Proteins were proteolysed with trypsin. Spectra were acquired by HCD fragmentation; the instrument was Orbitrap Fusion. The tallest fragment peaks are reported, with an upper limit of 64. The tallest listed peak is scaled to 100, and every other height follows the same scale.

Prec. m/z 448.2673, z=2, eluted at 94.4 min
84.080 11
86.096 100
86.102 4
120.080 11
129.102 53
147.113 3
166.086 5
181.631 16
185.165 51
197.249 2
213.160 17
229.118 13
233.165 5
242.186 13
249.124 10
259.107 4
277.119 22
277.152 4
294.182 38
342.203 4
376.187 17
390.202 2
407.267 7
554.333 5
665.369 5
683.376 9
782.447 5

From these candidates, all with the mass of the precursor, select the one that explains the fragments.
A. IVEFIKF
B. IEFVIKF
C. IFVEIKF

Answer: A

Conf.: 99%
Ions assigned: immonium K-NH3 at 84.080, immonium L/I at 86.096, immonium F at 120.080, y1 at 166.086, a2 at 185.165, b2 at 213.160, internal-VE at 229.118, internal-IK at 242.186, internal-EF-CO at 249.124, internal-EF-H2O at 259.107, internal-EF at 277.119, y2-NH3 at 277.152, y2 at 294.182, b3 at 342.203, internal-VEF at 376.187, internal-EFI at 390.202, y3 at 407.267, y4 at 554.333, y5-H2O at 665.369, y5 at 683.376, y6 at 782.447